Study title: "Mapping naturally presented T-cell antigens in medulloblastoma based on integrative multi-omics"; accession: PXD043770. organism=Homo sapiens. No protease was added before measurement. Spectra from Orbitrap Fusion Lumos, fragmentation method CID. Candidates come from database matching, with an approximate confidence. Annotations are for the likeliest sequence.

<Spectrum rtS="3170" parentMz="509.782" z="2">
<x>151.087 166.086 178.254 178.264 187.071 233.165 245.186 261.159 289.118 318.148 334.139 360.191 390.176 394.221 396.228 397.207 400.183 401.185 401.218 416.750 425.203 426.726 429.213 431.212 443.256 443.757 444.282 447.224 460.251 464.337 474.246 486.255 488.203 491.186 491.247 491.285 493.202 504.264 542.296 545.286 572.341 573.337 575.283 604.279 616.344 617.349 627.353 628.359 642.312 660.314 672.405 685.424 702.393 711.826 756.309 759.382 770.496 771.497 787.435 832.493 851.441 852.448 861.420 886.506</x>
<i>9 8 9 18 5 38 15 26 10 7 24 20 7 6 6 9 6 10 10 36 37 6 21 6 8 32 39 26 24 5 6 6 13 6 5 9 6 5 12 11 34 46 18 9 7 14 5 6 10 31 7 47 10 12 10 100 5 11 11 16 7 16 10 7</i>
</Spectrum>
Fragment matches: 187.071 = b2, 334.139 = b3, 416.750 = y7(2+), 429.213 = b4-18, 443.757 = y8-17(2+), 444.282 = y4, 447.224 = b4, 572.341 = y5, 575.283 = b5, 685.424 = y6, 832.493 = y7, 886.506 = y8-17
Shortlist:
  DAFLQPLSK (confidence 99%)
Molecular formula: C47H75N11O14
Explained intensity: 30%
Cleavages seen: 4 of 8